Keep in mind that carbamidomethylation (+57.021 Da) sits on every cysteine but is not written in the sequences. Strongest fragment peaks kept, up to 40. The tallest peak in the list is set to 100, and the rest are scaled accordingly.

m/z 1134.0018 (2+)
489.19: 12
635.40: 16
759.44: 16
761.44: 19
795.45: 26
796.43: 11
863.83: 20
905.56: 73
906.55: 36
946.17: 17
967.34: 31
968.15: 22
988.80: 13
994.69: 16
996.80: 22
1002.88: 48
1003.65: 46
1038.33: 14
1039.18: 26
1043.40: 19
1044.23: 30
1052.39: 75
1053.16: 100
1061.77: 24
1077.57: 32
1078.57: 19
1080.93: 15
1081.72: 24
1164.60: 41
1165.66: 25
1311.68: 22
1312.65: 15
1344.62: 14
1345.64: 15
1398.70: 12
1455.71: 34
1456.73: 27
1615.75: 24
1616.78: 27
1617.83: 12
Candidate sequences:
- QFTFQCGSFSGDGSGLHHAVGA | highly likely
Calculated mass: 2265.9862 Da; Precursor error: +1.3 ppm; Bonds covered: 10 of 21; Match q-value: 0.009; Neutral mass: 2265.989 Da; Cleavage: one end was not made by the enzyme
Ions assigned:
m/z 635.40: b5-NH3
m/z 761.44: y8
m/z 795.45: b6-NH3
m/z 796.43: b6-NH3 13C
m/z 905.56: y10
m/z 906.55: y10 13C
m/z 946.17: y19 2+
m/z 996.80: y20 2+
m/z 1077.57: y12
m/z 1078.57: y12 13C
m/z 1164.60: y13
m/z 1165.66: y13 13C
m/z 1311.68: y14
m/z 1312.65: y14 13C
m/z 1344.62: b12-H2O
m/z 1345.64: b12-NH3
m/z 1398.70: y15
m/z 1455.71: y16
m/z 1456.73: y16 13C
m/z 1615.75: y17
m/z 1616.78: y17 13C

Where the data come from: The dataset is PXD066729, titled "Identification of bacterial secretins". Experimental condition: material: cell envelope. The digest was prepared with trypsin. MS instrument: LTQ Orbitrap Elite | fragmentation: CID. Fragment m/z values are accurate only to about 0.5.